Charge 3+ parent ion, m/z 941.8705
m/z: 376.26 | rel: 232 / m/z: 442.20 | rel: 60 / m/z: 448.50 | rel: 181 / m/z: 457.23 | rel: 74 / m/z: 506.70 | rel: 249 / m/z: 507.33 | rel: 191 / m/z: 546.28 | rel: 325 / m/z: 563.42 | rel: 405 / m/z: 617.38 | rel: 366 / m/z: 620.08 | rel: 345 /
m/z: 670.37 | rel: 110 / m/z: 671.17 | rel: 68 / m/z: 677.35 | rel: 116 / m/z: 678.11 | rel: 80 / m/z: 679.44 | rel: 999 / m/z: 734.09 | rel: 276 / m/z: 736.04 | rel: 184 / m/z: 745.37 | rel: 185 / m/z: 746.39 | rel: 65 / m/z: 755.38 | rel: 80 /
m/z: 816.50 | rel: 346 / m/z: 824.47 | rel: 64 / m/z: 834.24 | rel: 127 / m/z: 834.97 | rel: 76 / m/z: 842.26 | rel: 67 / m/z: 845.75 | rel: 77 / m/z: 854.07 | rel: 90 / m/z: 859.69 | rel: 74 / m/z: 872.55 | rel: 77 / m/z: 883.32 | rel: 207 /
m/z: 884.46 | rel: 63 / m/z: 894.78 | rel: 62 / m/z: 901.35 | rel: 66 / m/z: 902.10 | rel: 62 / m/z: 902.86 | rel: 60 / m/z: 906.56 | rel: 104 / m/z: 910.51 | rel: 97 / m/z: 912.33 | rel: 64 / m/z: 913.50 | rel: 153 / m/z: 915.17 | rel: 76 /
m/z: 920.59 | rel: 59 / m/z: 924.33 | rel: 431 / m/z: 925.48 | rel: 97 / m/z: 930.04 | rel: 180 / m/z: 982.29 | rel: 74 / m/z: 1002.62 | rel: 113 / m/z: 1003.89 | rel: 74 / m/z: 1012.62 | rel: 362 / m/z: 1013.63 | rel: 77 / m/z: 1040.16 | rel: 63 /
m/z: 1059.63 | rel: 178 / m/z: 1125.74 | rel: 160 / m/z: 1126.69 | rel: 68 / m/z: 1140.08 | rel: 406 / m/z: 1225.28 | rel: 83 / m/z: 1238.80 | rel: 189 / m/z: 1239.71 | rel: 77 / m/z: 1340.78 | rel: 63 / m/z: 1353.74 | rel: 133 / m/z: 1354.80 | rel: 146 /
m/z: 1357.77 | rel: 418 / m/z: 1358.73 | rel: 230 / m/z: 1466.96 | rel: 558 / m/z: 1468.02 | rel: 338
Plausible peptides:
- [TMT6plex]-LVGQGASAVLLDLPNSGGEAQAK[Acetyl]K[TMT6plex] [0.99]
Modified residues: a TMT 6/10/11-plex tag on the N-terminus, acetylation on K23 and a TMT 6/10/11-plex tag on K24
Precursor mass error: -0.4 ppm
Matched intensity: 71%
From protein: 3-hydroxyacyl-CoA dehydrogenase type-2 (HSD17B10, Q99714)
Taxon: Homo sapiens
Observed mass: 2822.590 Da
Annotation:
m/z: 376.26 | rel: 232 | ann: y1 / m/z: 442.20 | rel: 60 | ann: b2 / m/z: 448.50 | rel: 181 | ann: n/a / m/z: 457.23 | rel: 74 | ann: n/a / m/z: 506.70 | rel: 249 | ann: n/a / m/z: 507.33 | rel: 191 | ann: n/a / m/z: 546.28 | rel: 325 | ann: y2 / m/z: 563.42 | rel: 405 | ann: b10(2+) / m/z: 617.38 | rel: 366 | ann: y3 / m/z: 620.08 | rel: 345 | ann: b11(2+) /
m/z: 670.37 | rel: 110 | ann: n/a / m/z: 671.17 | rel: 68 | ann: n/a / m/z: 677.35 | rel: 116 | ann: b12(2+) / m/z: 678.11 | rel: 80 | ann: n/a / m/z: 679.44 | rel: 999 | ann: y11(2+) / m/z: 734.09 | rel: 276 | ann: b13(2+) / m/z: 736.04 | rel: 184 | ann: y12(2+) / m/z: 745.37 | rel: 185 | ann: y4 / m/z: 746.39 | rel: 65 | ann: y4+i / m/z: 755.38 | rel: 80 | ann: b6 /
m/z: 816.50 | rel: 346 | ann: y5 / m/z: 824.47 | rel: 64 | ann: b7-H2O / m/z: 834.24 | rel: 127 | ann: n/a / m/z: 834.97 | rel: 76 | ann: n/a / m/z: 842.26 | rel: 67 | ann: n/a / m/z: 845.75 | rel: 77 | ann: n/a / m/z: 854.07 | rel: 90 | ann: n/a / m/z: 859.69 | rel: 74 | ann: n/a / m/z: 872.55 | rel: 77 | ann: n/a / m/z: 883.32 | rel: 207 | ann: b16(2+) /
m/z: 884.46 | rel: 63 | ann: n/a / m/z: 894.78 | rel: 62 | ann: n/a / m/z: 901.35 | rel: 66 | ann: n/a / m/z: 902.10 | rel: 62 | ann: n/a / m/z: 902.86 | rel: 60 | ann: n/a / m/z: 906.56 | rel: 104 | ann: y15(2+) / m/z: 910.51 | rel: 97 | ann: n/a / m/z: 912.33 | rel: 64 | ann: n/a / m/z: 913.50 | rel: 153 | ann: b8 / m/z: 915.17 | rel: 76 | ann: n/a /
m/z: 920.59 | rel: 59 | ann: n/a / m/z: 924.33 | rel: 431 | ann: n/a / m/z: 925.48 | rel: 97 | ann: n/a / m/z: 930.04 | rel: 180 | ann: n/a / m/z: 982.29 | rel: 74 | ann: n/a / m/z: 1002.62 | rel: 113 | ann: y7 / m/z: 1003.89 | rel: 74 | ann: n/a / m/z: 1012.62 | rel: 362 | ann: b9 / m/z: 1013.63 | rel: 77 | ann: b9+i / m/z: 1040.16 | rel: 63 | ann: b20(2+) /
m/z: 1059.63 | rel: 178 | ann: y8 / m/z: 1125.74 | rel: 160 | ann: b10 / m/z: 1126.69 | rel: 68 | ann: b10+i / m/z: 1140.08 | rel: 406 | ann: b22(2+) / m/z: 1225.28 | rel: 83 | ann: n/a / m/z: 1238.80 | rel: 189 | ann: b11 / m/z: 1239.71 | rel: 77 | ann: b11+i / m/z: 1340.78 | rel: 63 | ann: y11-NH3 / m/z: 1353.74 | rel: 133 | ann: b12 / m/z: 1354.80 | rel: 146 | ann: n/a /
m/z: 1357.77 | rel: 418 | ann: y11 / m/z: 1358.73 | rel: 230 | ann: y11+i / m/z: 1466.96 | rel: 558 | ann: b13 / m/z: 1468.02 | rel: 338 | ann: b13+i

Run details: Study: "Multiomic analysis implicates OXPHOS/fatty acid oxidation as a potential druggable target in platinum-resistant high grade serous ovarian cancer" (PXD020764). Sample origin: Homo sapiens. Sample conditions: material: cells; health: high grade serous ovarian cancer; extract: acetyl-lysine peptide enrichment (acetylome); multiplexed conditions: cell line pairs (platinum-sensitive and resistant), carboplatin 8 h, 24 h or vehicle, plus bridge channel. Cleaved with trypsin. Fragmentation was carried out by CID, with Orbitrap Fusion as the instrument. Fragment masses are of low resolution, good to about 0.5 m/z.